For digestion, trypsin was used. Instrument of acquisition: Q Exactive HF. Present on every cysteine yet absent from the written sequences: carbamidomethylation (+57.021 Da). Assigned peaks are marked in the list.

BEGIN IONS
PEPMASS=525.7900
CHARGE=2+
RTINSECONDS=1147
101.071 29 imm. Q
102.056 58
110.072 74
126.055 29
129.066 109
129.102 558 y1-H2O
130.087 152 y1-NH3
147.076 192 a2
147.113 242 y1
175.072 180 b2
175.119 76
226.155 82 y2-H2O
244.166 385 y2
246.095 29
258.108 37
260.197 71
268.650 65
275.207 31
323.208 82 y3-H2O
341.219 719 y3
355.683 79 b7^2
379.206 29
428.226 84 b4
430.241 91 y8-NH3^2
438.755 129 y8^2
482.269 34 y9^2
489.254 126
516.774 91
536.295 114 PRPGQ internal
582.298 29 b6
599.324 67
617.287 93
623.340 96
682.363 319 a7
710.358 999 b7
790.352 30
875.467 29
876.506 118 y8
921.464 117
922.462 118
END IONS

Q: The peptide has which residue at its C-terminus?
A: It is lysine (K).

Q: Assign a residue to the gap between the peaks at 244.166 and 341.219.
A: The separation is 97.053, consistent with proline (P) at residue mass 97.053.

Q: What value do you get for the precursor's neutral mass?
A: 1049.565 Da. Working: subtract the proton mass 1.00728 from the m/z, then multiply by 2.

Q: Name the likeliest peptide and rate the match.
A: SSPRPGQPPK (confidence 99%)

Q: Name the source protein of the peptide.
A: Claudin-2 (CLDN2, P57739), residues 207 to 216.

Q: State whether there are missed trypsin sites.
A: Missed sites: 0.

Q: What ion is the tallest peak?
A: At m/z 710.358: b7, corresponding to the first 7 residues (SSPRPGQ), charge 1+.

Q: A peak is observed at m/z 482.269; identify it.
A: The annotation at m/z 482.269 is y9^2, which stands for the last 9 residues (SPRPGQPPK), charge 2+.